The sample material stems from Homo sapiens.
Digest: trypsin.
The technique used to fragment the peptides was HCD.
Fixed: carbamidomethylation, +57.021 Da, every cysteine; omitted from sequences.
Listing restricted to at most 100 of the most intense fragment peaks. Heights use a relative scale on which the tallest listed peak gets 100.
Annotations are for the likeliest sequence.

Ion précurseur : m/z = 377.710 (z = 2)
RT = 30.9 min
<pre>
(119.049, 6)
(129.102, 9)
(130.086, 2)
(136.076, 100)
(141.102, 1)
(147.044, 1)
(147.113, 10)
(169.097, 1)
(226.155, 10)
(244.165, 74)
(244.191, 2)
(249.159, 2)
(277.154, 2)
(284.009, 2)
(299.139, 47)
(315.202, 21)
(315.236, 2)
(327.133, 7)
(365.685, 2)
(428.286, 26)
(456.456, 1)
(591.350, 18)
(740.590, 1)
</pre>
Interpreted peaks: 129.10 = y1-H2O; 130.09 = y1-NH3; 136.08 = immonium Y; 141.10 = int. AP-CO; 147.11 = y1; 169.10 = int. AP; 226.16 = y2-H2O; 244.17 = y2; 249.16 = int. YL-CO; 277.15 = int. YL; 299.14 = a2; 315.20 = y3; 327.13 = b2; 428.29 = y4; 591.35 = y5
Call: YYLAPK
How sure: confident, 99%
Modified residues: none; Intensity explained: 95%; Backbone bonds with an ion: 5 of 5; Protein match: Proliferating cell nuclear antigen (PCNA, P12004); Protein's organism: Homo sapiens; Observed mass: 753.405 Da; Residues the ladder does not order: none